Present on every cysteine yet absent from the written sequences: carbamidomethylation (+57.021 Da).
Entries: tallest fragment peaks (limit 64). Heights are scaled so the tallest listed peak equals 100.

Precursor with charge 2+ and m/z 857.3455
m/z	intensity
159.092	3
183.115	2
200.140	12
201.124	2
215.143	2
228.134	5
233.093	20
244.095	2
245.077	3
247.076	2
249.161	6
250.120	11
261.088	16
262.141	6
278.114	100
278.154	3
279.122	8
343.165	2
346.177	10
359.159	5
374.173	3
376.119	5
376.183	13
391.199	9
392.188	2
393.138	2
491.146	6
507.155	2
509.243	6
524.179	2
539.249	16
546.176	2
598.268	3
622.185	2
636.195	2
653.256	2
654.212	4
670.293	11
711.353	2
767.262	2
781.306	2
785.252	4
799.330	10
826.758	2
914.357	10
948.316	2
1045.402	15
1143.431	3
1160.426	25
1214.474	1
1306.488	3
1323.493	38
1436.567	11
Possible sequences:
1. YNIYDMDEMYNDK - very strong
Modifications: none
Matched intensity: 76%
Bond coverage: 10 of 12
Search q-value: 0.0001
Peaks accounted for:
y2 +DK 262.141
y3 +N 376.183
y4 +Y 539.249
y5 +M 670.293
y6 +E 799.330
y7 +D 914.357
y8 +M 1045.402
y9 +D 1160.426
y10 +Y 1323.493
y11 +I 1436.567
b2 +YN 278.114
b3 +I 391.199
y3-17 359.159
y5-17 653.256
b2-17 261.088
b3-17 374.173
a2 250.120
int(NI-28) 200.140
int(NI) 228.134
int(DE) 245.077
int(DM) 247.076
int(MDE) 376.119
int(YND) 393.138
int(DMDE) 491.146
int(MYND) 524.179

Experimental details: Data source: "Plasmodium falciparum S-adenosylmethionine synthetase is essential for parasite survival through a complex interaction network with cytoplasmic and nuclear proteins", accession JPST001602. Recorded for this sample: organism: Plasmodium falciparum; strain: NF54; extract: streptavidin pull-down of biotinylated proteins; method: nanoLC-MS/MS Orbitrap Exploris 480 DDA positive mode. Protein cleavage by trypsin. Fragmentation: HCD.